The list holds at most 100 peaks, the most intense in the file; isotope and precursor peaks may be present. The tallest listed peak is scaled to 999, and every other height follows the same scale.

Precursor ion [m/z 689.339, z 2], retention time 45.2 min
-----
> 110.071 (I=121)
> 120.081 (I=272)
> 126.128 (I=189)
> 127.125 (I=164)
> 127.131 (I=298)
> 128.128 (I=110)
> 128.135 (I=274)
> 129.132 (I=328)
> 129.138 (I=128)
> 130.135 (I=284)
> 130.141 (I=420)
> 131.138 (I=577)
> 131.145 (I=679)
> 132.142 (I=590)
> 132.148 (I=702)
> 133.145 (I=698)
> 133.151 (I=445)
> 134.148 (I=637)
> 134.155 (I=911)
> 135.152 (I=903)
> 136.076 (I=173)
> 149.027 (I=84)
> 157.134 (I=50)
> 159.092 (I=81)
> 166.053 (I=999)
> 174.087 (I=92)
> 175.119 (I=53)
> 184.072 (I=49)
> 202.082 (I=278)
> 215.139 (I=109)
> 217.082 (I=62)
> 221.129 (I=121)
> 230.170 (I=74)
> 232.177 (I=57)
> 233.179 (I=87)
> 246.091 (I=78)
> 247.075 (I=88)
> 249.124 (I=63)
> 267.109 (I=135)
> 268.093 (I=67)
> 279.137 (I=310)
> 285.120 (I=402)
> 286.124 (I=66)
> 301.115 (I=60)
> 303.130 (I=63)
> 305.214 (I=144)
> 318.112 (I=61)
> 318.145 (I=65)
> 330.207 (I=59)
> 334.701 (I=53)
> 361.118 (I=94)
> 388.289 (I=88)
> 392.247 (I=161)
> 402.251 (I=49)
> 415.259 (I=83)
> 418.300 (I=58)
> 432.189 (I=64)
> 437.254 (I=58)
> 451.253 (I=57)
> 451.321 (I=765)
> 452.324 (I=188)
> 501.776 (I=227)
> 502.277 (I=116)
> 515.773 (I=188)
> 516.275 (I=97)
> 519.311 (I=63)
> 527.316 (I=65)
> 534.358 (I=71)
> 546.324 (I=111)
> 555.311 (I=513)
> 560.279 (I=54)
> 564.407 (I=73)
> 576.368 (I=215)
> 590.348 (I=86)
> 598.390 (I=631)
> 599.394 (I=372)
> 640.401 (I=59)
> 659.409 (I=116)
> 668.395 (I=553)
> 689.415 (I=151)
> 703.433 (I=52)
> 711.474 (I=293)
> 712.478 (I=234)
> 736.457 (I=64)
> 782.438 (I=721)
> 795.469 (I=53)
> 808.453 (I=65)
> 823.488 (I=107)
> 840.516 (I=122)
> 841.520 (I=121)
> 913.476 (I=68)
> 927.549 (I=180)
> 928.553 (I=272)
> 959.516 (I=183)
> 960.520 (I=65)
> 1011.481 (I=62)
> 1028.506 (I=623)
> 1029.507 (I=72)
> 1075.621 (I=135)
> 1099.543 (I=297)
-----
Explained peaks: 166.053 [y1 +M[Oxidation]], 279.137 [y2 +I], 392.247 [b1 +[TMTpro]-S], 555.311 [b2 +Y], 668.395 [b3 +L], 782.438 [b4 +N], 913.476 [b5 +M], 1028.506 [b6 +D], 1099.543 [b7 +A], 215.139 [y2-64], 1011.481 [b6-17], 527.316 [a2], 640.401 [a3], 318.112 [int MDA], 361.118 [int NMD], 136.076 [Imm-Y], 305.214 [tag ion], 126.128 [tag reporter], 127.125 [tag reporter], 127.131 [tag reporter], 128.128 [tag reporter], 128.135 [tag reporter], 129.132 [tag reporter], 129.138 [tag reporter], 130.135 [tag reporter], 130.141 [tag reporter], 131.138 [tag reporter], 131.145 [tag reporter], 132.142 [tag reporter], 132.148 [tag reporter], 133.145 [tag reporter], 133.151 [tag reporter], 134.148 [tag reporter], 134.155 [tag reporter], 135.152 [tag reporter], 1029.507 [b6 isotope]
Likeliest peptide: [TMTpro]-SYLNMDAIM[Oxidation]
Confidence in the match: very high, 99%
Share of listed intensity explained: 61%; Cleavages seen: 8 of 8; Protein match: Propionyl-CoA carboxylase alpha chain, mitochondrial (Pcca, Q91ZA3); Protein positions: 116-124; Species: Mus musculus

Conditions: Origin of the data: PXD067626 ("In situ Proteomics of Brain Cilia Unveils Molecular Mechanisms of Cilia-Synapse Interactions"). Taxonomy: Mus musculus. Sample conditions: extract: streptavidin-enriched biotinylated proteins; fraction: fraction 5. The enzyme used for digestion was trypsin. MS/MS fragmentation: HCD.